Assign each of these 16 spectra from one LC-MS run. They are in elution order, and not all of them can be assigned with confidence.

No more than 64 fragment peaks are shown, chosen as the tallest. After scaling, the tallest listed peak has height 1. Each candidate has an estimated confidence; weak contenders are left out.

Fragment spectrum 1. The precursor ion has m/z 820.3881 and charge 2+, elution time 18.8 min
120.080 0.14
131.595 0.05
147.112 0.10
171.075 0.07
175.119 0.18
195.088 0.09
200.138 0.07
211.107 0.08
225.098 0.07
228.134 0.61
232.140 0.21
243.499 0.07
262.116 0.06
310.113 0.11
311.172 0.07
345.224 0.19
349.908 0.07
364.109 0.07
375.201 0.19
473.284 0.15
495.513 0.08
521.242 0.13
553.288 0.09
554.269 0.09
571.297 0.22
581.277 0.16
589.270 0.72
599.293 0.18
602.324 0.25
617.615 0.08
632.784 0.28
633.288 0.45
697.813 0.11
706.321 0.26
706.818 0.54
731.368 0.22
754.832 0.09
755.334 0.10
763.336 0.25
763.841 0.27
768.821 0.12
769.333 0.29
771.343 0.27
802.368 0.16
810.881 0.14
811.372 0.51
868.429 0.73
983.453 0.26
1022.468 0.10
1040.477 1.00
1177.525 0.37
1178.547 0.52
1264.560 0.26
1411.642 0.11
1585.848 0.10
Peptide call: LNFSHGDHEEQLGR picked at isotope +1 (99%)
Molecular formula: C69H103N23O24 | Bonds covered: 13 of 13 | Protein match: Pyruvate kinase (pyk, B0M9Z8) | Protein positions: 41-54 | Taxon: Anaerostipes caccae
Peak identities: 120.08 -> imm. F, 175.12 -> y1, 195.09 -> internal-HG, 200.14 -> a2, 211.11 -> b2-NH3, 225.10 -> internal-SH, 228.13 -> b2, 232.14 -> y2, 262.12 -> internal-NF, 310.11 -> internal-HGD, 345.22 -> y3, 375.20 -> b3, 473.28 -> y4, 571.30 -> a5, 581.28 -> b5-H2O, 589.27 -> y10 2+, 599.29 -> b5, 602.32 -> y5, 632.78 -> y11 2+, 633.29 -> y11 2+ 13C, 697.81 -> y12-NH3 2+, 706.32 -> y12 2+, 706.82 -> y12 2+ 13C, 731.37 -> y6, 754.83 -> y13-NH3 2+, 755.33 -> y13-NH3 2+ 13C, 763.34 -> y13 2+, 763.84 -> y13 2+ 13C, 771.34 -> b7, 810.88 -> p-H2O 2+, 811.37 -> p-NH3 2+, 868.43 -> y7, 983.45 -> y8, 1022.47 -> y9-H2O, 1040.48 -> y9, 1177.53 -> y10, 1264.56 -> y11, 1411.64 -> y12

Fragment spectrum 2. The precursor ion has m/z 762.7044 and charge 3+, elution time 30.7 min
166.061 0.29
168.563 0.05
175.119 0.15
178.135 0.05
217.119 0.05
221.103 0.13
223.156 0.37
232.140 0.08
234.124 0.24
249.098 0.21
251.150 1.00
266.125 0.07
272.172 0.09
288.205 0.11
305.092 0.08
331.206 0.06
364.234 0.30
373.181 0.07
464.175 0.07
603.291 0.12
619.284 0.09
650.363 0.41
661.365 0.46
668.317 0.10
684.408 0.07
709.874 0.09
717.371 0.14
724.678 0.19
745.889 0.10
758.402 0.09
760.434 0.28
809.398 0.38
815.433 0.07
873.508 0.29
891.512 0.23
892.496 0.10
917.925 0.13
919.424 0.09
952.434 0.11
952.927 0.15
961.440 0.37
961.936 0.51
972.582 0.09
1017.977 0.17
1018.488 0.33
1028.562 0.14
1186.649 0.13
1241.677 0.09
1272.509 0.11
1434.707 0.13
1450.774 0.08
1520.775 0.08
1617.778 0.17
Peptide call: IHISGC[+57.0215]PSSC[+57.0215]GTHQIGTLGFR picked at isotope +1 (90%)
Molecular formula: C96H153N31O30S2 | Bonds covered: 10 of 20 | Protein match: Nitrite/sulfite reductase ferredoxin domain protein (ANACAC_01736, B0MDU3) | Protein positions: 420-440 | Taxon: Anaerostipes caccae
Peak identities: 175.12 -> y1, 223.16 -> a2, 251.15 -> b2, 266.13 -> internal-HQ, 305.09 -> internal-SGC[+57.0215], 364.23 -> b3, 650.36 -> y6, 668.32 -> b6, 724.68 -> y20 3+, 809.40 -> y15 2+, 873.51 -> y8-H2O, 891.51 -> y8, 917.93 -> y17 2+, 952.43 -> y18-H2O 2+, 952.93 -> y18-NH3 2+, 961.44 -> y18 2+, 961.94 -> y18 2+ 13C, 1017.98 -> y19 2+, 1018.49 -> y19 2+ 13C, 1028.56 -> y9, 1186.65 -> y11, 1617.78 -> y15

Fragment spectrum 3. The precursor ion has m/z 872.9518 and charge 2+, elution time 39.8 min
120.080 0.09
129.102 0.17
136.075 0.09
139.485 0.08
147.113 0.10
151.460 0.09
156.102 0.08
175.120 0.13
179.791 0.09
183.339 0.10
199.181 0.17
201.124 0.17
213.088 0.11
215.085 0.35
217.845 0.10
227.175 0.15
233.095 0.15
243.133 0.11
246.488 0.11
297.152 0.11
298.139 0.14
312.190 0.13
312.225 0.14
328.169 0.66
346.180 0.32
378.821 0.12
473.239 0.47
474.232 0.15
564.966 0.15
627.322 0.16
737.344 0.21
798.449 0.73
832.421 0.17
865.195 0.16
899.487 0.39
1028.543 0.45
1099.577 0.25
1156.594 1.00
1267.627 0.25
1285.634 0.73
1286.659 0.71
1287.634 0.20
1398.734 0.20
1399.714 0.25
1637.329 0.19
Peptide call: MTLIEGAETPAQVVER picked at isotope +1 (99%)
Molecular formula: C74H126N20O26S | Bonds covered: 9 of 15 | Protein match: Phosphoglycerate mutase family protein (ANACAC_00934, B0MBZ1) | Protein positions: 108-123 | Taxon: Anaerostipes caccae
Peak identities: 175.12 -> y1, 199.18 -> internal-LI-CO, 215.09 -> b2-H2O, 227.18 -> internal-LI, 233.10 -> b2, 243.13 -> internal-IE, 328.17 -> b3-H2O, 346.18 -> b3, 627.32 -> b6-H2O, 798.45 -> y7, 899.49 -> y8, 1028.54 -> y9, 1099.58 -> y10, 1156.59 -> y11, 1267.63 -> y12-H2O, 1285.63 -> y12, 1398.73 -> y13

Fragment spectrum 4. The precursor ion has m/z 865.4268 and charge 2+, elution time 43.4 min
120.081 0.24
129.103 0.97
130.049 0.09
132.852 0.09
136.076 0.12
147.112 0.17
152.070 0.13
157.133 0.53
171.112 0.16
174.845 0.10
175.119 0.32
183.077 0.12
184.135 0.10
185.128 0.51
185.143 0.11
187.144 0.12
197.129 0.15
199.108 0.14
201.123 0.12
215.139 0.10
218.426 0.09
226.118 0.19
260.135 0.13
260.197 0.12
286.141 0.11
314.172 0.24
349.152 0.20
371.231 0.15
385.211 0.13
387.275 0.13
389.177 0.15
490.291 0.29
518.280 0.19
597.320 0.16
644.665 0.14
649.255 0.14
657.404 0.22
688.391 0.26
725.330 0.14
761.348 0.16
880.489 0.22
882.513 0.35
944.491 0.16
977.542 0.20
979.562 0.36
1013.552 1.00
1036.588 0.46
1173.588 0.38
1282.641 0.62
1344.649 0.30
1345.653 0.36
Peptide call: AIEAGNC[+57.0215]PLDAVEELK picked at isotope +1 (90%) or AIEAGN[+0.9840]C[+57.0215]PLDAVEELK (10%)
Molecular formula: C73H121N19O27S | Bonds covered: 9 of 15 | Protein match: Aconitase domain protein (ANACAC_01202, B0MCB1) | Protein positions: 603-618 | Taxon: Anaerostipes caccae
Peak identities (top candidate): 129.10 -> y1-H2O, 147.11 -> y1, 157.13 -> a2, 185.13 -> b2, 260.20 -> y2, 286.14 -> internal-DAV, 314.17 -> b3, 371.23 -> y3-H2O, 385.21 -> b4, 518.28 -> y4, 688.39 -> y6, 1013.55 -> y9, 1173.59 -> y10, 1344.65 -> y12, 1345.65 -> y12 13C

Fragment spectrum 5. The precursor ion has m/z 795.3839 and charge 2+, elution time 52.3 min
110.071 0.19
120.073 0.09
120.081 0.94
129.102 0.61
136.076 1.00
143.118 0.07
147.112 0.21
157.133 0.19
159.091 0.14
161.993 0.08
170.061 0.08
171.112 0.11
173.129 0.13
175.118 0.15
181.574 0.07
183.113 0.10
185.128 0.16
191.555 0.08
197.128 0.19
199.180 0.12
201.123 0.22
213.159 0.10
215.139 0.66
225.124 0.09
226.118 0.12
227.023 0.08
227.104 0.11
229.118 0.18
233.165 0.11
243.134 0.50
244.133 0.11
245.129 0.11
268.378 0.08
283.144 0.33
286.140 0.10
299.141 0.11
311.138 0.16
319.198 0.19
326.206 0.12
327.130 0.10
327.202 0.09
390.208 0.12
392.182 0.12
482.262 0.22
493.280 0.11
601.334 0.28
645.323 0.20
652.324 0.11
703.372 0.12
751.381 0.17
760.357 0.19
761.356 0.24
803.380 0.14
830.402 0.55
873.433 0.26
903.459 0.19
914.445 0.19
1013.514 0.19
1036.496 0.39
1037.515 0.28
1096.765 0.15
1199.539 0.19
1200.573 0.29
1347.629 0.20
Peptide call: ELFYYIDYYATK picked at isotope +1 (99%)
Molecular formula: C79H105N13O22 | Bonds covered: 9 of 11 | Protein match: Lipoprotein (ANACAC_01032, B0MBL1) | Protein positions: 343-354 | Taxon: Anaerostipes caccae
Peak identities: 120.08 -> imm. F, 129.10 -> y1-H2O, 136.08 -> imm. Y, 147.11 -> y1, 215.14 -> a2, 225.12 -> b2-H2O, 243.13 -> b2, 319.20 -> y3, 390.21 -> b3, 392.18 -> internal-YID, 482.26 -> y4, 645.32 -> y5, 760.36 -> y6, 761.36 -> y6 13C, 873.43 -> y7, 1036.50 -> y8, 1199.54 -> y9

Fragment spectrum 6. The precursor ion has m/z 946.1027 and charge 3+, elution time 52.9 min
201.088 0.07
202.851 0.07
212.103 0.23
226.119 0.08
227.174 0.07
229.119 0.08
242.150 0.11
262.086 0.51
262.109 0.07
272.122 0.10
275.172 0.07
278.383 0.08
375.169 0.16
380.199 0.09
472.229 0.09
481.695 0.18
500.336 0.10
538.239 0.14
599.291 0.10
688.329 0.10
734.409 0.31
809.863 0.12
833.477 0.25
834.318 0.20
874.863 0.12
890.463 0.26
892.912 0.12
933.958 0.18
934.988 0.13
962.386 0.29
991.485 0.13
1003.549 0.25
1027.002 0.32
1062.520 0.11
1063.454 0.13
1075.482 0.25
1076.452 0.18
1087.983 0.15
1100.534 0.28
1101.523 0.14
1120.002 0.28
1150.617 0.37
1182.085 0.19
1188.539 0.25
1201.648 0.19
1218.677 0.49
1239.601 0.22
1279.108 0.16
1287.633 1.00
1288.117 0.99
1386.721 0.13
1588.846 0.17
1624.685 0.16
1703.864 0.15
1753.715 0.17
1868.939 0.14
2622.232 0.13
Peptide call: NM[+15.9949]PN[+0.9840]YFADYDTTVHFISEEELKR (60%) or NM[+15.9949]PNYFADYDTTVHFISEEELKR picked at isotope +1 (30%)
Protein match: Meso-diaminopimelate D-dehydrogenase (ANACAC_02722, B0MGK4) | Protein positions: 220-242 | Taxon: Anaerostipes caccae
Peak identities (top candidate): 262.09 -> b2, 890.46 -> y7, 933.96 -> y15 2+, 991.49 -> y16 2+, 1003.55 -> y8, 1027.00 -> y17 2+, 1100.53 -> y18 2+, 1150.62 -> y9, 1182.09 -> y19 2+, 1239.60 -> y20 2+, 1279.11 -> y21-H2O 2+, 1288.12 -> y21 2+, 1386.72 -> y11, 1588.85 -> y13, 1703.86 -> y14

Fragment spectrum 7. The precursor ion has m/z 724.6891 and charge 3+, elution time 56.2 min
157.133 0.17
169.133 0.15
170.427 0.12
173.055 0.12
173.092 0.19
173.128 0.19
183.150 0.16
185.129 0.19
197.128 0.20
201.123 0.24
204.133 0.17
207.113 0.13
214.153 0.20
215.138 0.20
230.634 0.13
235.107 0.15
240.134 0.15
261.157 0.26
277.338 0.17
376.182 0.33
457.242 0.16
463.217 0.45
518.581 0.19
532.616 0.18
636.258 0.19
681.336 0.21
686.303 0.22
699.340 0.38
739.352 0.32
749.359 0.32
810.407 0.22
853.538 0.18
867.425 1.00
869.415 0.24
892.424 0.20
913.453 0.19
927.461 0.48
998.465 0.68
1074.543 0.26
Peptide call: QISGAGGQLDFVMGAYLSN[+0.9840]GGK picked at isotope +1 (35%)
Peak identities: 173.06 -> internal-N[+0.9840]G, 173.13 -> internal-IS-CO, 201.12 -> internal-IS, 204.13 -> y2, 207.11 -> internal-AY-CO, 214.15 -> a2, 235.11 -> internal-AY, 261.16 -> y3, 376.18 -> y4, 457.24 -> b5, 463.22 -> y5, 681.34 -> b8-H2O, 699.34 -> b8, 739.35 -> y7, 810.41 -> y8, 867.43 -> y9, 927.46 -> b10, 998.47 -> y10, 1074.54 -> b11

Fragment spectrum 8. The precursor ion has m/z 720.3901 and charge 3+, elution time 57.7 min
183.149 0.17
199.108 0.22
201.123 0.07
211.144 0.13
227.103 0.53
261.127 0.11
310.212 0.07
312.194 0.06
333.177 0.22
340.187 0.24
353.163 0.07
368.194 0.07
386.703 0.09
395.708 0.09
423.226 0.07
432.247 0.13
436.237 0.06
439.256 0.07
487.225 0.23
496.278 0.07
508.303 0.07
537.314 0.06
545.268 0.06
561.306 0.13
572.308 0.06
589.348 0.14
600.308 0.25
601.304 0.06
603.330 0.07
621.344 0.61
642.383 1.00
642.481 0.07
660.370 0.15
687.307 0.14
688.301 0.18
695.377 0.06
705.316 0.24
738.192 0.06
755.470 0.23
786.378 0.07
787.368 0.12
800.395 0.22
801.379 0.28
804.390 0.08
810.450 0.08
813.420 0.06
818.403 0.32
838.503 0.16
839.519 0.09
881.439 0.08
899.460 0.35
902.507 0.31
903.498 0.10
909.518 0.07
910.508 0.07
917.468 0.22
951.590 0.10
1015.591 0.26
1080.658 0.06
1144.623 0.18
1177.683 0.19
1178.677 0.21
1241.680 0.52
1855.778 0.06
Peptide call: QEKGFDIVPEIM[+15.9949]IPLVGEK picked at isotope +1 (99%)
Molecular formula: C98H160N22O30S | Bonds covered: 10 of 18 | Protein match: Pyruvate, phosphate dikinase (ppdK, B0MAG9) | Protein positions: 693-711 | Taxon: Anaerostipes caccae
Peak identities: 183.15 -> internal-IP-CO, 199.11 -> internal-PE-CO, 211.14 -> internal-IP, 227.10 -> internal-PE, 261.13 -> internal-IM[+15.9949], 310.21 -> internal-IVP, 333.18 -> y3, 340.19 -> internal-PEI, 353.16 -> b6 2+, 368.19 -> b3-H2O, 432.25 -> y4, 439.26 -> internal-IVPE, 487.23 -> internal-PEIM[+15.9949], 496.28 -> internal-PLVGE, 508.30 -> y9 2+, 589.35 -> y11-CH4SO 2+, 600.31 -> internal-PEIM[+15.9949]I, 621.34 -> y11 2+, 642.38 -> y6, 687.31 -> b6-H2O, 688.30 -> b6-NH3, 705.32 -> b6, 755.47 -> y7, 800.40 -> b7-H2O, 801.38 -> b7-NH3, 818.40 -> b7, 838.50 -> y8-CH4SO, 899.46 -> b8-H2O, 902.51 -> y8, 917.47 -> b8, 951.59 -> y9-CH4SO, 1015.59 -> y9, 1144.62 -> y10, 1177.68 -> y11-CH4SO, 1178.68 -> y11-CH4SO 13C, 1241.68 -> y11

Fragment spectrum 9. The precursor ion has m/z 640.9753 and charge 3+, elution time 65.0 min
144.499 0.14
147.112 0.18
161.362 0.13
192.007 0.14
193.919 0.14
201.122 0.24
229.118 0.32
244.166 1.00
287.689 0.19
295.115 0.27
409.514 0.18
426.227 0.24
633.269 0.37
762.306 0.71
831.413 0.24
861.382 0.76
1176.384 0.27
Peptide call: LGFGDLLDEVVENC[+57.0215]DPK picked at isotope +1 (90%)
Molecular formula: C83H130N20O30S | Bonds covered: 6 of 16 | Protein match: GTPase Der (der, B0MEB0) | Protein positions: 152-168 | Taxon: Anaerostipes caccae
Peak identities: 147.11 -> y1, 201.12 -> internal-DL-CO, 229.12 -> internal-DL, 244.17 -> y2, 633.27 -> y5, 762.31 -> y6, 831.41 -> b8, 861.38 -> y7

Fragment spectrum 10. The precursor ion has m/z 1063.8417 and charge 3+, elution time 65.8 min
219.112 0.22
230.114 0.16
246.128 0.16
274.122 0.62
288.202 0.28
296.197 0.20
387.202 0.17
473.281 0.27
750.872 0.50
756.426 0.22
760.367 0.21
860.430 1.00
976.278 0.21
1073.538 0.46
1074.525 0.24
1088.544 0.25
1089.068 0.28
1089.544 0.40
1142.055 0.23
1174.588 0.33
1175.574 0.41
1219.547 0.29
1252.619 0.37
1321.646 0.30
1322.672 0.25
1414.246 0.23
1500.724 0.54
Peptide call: QTAAGTADM[+15.9949]ISHIFENYFTNVSNADVQAR picked at isotope +2 (75%) or QTAAGTADMISH[+15.9949]IFENYFTNVSNADVQAR picked at isotope +2 (10%)
Protein match: Alcohol dehydrogenase, iron-dependent (ANACAC_01371, B0MCS9) | Protein positions: 186-214 | Taxon: Anaerostipes caccae
Peak identities (top candidate): 230.11 -> b2, 387.20 -> y7 2+, 473.28 -> y4, 860.43 -> y8, 1073.54 -> y10, 1174.59 -> y11, 1321.65 -> y12

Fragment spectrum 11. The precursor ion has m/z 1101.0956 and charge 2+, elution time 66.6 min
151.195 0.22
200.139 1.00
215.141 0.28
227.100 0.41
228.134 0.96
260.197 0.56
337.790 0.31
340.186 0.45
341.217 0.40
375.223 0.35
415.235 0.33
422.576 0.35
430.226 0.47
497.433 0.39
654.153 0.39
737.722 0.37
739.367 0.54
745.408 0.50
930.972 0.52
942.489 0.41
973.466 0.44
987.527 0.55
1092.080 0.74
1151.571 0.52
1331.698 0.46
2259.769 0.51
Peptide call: NILTQEGLKTLEDELQDLK picked at isotope +1 (75%) or NILTQ[+0.9840]EGLKTLEDELQDLK (15%)
Protein match: Transcription elongation factor GreA (greA, B0M9C3) | Protein positions: 7-25 | Taxon: Anaerostipes caccae
Peak identities (top candidate): 200.14 -> a2, 228.13 -> b2, 260.20 -> y2, 341.22 -> b3, 375.22 -> y3, 739.37 -> b7-NH3, 745.41 -> y6, 1092.08 -> p-NH3 2+, 1331.70 -> y11

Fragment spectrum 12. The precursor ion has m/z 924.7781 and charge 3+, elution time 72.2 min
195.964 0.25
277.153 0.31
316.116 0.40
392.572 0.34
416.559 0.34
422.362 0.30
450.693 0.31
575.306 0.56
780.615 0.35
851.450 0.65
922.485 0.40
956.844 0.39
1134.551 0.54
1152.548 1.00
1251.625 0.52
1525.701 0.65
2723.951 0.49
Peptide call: EDAVSAGLYEVIGSEVDDAYIAEVEK picked at isotope +1 (90%)
Molecular formula: C121H187N27O47 | Bonds covered: 7 of 25 | Protein match: Phosphoglucomutase (ANACAC_02851, B0MH89) | Protein positions: 190-215 | Taxon: Anaerostipes caccae
Peak identities: 316.12 -> b3, 575.31 -> y5, 851.45 -> y7, 922.49 -> y8, 1134.55 -> b11, 1152.55 -> y10, 1251.63 -> y11

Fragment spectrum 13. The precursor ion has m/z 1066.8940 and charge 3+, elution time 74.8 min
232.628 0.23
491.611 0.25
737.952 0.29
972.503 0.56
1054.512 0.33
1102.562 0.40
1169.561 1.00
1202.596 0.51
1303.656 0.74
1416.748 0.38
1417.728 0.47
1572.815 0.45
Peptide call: GIAHVSM[+15.9949]ESQIPVLFGVLTTENIEQAIER picked at isotope +1 (50%) or GIAH[+15.9949]VSMESQIPVLFGVLTTENIEQAIER picked at isotope +1 (10%)
Peak identities (top candidate): 972.50 -> y8, 1169.56 -> b11, 1202.60 -> y10, 1303.66 -> y11, 1416.75 -> y12, 1572.82 -> y14

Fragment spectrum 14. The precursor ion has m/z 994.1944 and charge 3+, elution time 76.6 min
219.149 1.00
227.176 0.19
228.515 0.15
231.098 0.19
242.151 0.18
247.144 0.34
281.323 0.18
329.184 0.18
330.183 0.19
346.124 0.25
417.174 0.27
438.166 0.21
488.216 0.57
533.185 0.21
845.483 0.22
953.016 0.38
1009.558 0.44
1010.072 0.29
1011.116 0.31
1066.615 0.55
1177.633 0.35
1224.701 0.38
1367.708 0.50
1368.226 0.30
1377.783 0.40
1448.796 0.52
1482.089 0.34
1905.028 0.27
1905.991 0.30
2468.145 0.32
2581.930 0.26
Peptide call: FVTEDEQLIQSLQASIAEKEIAEFLK picked at isotope +1 (85%) or FVTEDEQ[+0.9840]LIQSLQASIAEKEIAEFLK (5%)
Molecular formula: C134H215N31O45 | Bonds covered: 6 of 25 | Protein match: Transcriptional regulator, GntR family (ANACAC_00925, B0MBY2) | Protein positions: 73-98 | Taxon: Anaerostipes caccae
Peak identities (top candidate): 219.15 -> a2, 227.18 -> internal-LI, 231.10 -> internal-TE, 242.15 -> internal-QL, 247.14 -> b2, 329.18 -> internal-IQS, 330.18 -> b3-H2O, 346.12 -> internal-TED, 845.48 -> y15 2+, 953.02 -> y17 2+, 1009.56 -> y18 2+, 1177.63 -> y10, 1448.80 -> y13, 1905.03 -> y17

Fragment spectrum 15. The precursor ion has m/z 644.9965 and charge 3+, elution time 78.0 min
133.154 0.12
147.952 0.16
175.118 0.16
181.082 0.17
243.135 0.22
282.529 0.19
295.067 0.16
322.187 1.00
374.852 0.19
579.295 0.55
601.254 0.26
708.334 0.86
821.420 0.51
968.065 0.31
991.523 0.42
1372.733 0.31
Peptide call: ENELDLVQGLLEAADFR picked at isotope +1 (90%)
Molecular formula: C84H134N22O30 | Bonds covered: 7 of 16 | Protein match: Phage XkdN-like protein (ANACAC_00609, B0MAN4) | Protein positions: 16-32 | Taxon: Anaerostipes caccae
Peak identities: 175.12 -> y1, 243.14 -> internal-EL, 322.19 -> y2, 579.30 -> y5, 601.25 -> b5, 708.33 -> y6, 821.42 -> y7, 991.52 -> y9

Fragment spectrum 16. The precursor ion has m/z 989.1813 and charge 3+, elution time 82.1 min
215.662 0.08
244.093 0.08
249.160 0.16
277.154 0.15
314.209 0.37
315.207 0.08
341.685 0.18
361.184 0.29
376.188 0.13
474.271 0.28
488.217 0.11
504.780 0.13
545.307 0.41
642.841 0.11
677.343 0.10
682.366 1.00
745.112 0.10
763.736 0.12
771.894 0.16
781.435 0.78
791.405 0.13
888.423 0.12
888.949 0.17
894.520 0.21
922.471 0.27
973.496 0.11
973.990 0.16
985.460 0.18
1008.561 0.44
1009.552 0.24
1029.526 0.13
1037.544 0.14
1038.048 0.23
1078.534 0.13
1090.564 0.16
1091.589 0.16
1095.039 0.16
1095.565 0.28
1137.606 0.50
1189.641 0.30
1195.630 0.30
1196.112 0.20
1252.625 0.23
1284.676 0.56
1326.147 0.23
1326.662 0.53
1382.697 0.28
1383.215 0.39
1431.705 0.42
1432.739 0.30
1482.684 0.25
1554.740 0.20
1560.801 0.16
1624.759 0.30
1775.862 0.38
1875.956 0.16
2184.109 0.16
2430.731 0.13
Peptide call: TVLFDTVDKAVSEQFFENLVHALGER picked at isotope +1 (99%)
Molecular formula: C134H206N34O42 | Bonds covered: 18 of 25 | Protein match: Metallo-beta-lactamase domain protein (ANACAC_01512, B0MD69) | Protein positions: 46-71 | Taxon: Anaerostipes caccae
Peak identities: 244.09 -> internal-EN, 314.21 -> b3, 341.69 -> y6 2+, 361.18 -> y3, 376.19 -> internal-LFD, 474.27 -> y4, 504.78 -> y9 2+, 545.31 -> y5, 642.84 -> y11 2+, 677.34 -> b6, 682.37 -> y6, 771.89 -> y13-NH3 2+, 781.44 -> y7, 894.52 -> y8, 973.50 -> y17 2+, 973.99 -> y17 2+ 13C, 1008.56 -> y9, 1037.54 -> y18 2+, 1038.05 -> y18 2+ 13C, 1090.56 -> b10, 1095.04 -> y19 2+, 1137.61 -> y10, 1189.64 -> b11, 1252.63 -> y22 2+, 1284.68 -> y11, 1326.15 -> y23 2+, 1382.70 -> y24 2+, 1775.86 -> y15, 2184.11 -> b19

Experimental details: Species listed for the study: Anaerostipes caccae and Pseudoramibacter alactolyticus. Experimental condition: material: cells; time: mid-exponential phase. The proteins had been digested by trypsin. Fragment spectra were generated by HCD and measured on Q Exactive.